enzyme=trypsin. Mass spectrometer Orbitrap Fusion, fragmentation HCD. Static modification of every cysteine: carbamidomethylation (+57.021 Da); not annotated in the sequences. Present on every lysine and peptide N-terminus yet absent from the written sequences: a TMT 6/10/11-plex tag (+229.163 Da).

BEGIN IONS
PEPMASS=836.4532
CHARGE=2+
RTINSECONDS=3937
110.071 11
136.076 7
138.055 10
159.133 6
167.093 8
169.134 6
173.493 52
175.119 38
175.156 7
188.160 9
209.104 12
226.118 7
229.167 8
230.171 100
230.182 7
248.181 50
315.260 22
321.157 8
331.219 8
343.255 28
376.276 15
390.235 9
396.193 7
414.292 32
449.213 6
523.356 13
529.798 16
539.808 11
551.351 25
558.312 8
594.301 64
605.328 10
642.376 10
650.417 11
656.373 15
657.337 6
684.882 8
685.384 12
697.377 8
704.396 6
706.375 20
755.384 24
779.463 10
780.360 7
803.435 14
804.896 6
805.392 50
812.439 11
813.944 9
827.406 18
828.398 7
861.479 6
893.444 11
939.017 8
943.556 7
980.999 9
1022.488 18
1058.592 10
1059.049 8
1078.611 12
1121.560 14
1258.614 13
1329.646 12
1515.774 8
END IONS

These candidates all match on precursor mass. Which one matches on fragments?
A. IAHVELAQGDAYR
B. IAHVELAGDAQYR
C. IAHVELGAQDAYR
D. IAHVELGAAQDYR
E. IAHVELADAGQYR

Answer: E, IAHVELADAGQYR. Ion matches (b and y): 12 for A, 12 for B, 12 for C, 12 for D and 15 for E.

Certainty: very high
Fragment assignments:
m/z 175.12: y1
m/z 594.30: y5
m/z 780.36: y7
m/z 893.44: y8
m/z 1022.49: y9
m/z 1121.56: y10
m/z 1258.61: y11
m/z 1329.65: y12
m/z 343.26: b1
m/z 414.29: b2
m/z 551.35: b3
m/z 650.42: b4
m/z 779.46: b5
m/z 1078.61: b8
m/z 539.81: b8++
m/z 321.16: y2-NH3
m/z 449.21: y3-NH3
m/z 315.26: a1
m/z 523.36: a3
m/z 110.07: imm(H)
m/z 136.08: imm(Y)
m/z 230.17: intact tag